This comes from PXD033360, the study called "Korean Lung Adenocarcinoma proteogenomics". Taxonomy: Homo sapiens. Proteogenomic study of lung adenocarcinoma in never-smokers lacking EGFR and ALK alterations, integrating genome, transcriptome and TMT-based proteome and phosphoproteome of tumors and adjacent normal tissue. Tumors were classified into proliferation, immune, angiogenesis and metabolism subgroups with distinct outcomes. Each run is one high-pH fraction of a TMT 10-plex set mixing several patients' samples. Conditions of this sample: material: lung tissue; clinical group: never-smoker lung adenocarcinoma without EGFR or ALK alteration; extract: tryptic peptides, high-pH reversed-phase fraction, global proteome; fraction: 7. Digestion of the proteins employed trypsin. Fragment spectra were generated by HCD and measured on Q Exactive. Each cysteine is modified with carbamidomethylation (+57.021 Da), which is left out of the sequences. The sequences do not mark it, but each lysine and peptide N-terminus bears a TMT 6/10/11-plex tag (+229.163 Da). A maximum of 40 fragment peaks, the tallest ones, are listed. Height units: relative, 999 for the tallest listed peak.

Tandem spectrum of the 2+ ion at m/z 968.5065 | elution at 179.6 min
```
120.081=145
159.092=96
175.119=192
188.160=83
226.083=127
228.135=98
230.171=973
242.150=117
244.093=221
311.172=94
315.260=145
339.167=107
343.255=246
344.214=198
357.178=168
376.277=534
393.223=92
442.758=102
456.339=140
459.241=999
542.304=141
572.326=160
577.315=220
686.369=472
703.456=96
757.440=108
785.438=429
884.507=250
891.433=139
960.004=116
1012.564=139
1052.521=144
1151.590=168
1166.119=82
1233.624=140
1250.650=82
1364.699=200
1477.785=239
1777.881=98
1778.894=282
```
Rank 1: NDINVVQAFEMLASR (fairly high, 90%)
Molecular formula: C81[13C]4H139N22[15N]O26S
Mass error: -5.3 ppm
Matched intensity: 64%
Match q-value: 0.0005
Fragment matches: [(120.081, "imm F"), (175.119, "y1+"), (228.135, "internal-IN"), (230.171, "tag ion"), (344.214, "b1+"), (459.241, "b2+"), (572.326, "b3+"), (577.315, "y5+"), (686.369, "b4+"), (757.440, "a5+"), (785.438, "b5+"), (884.507, "b6+"), (960.004, "p-NH3++"), (1012.564, "b7+"), (1052.521, "y9+"), (1151.590, "y10+"), (1233.624, "y11-NH3+"), (1250.650, "y11+"), (1364.699, "y12+"), (1477.785, "y13+")]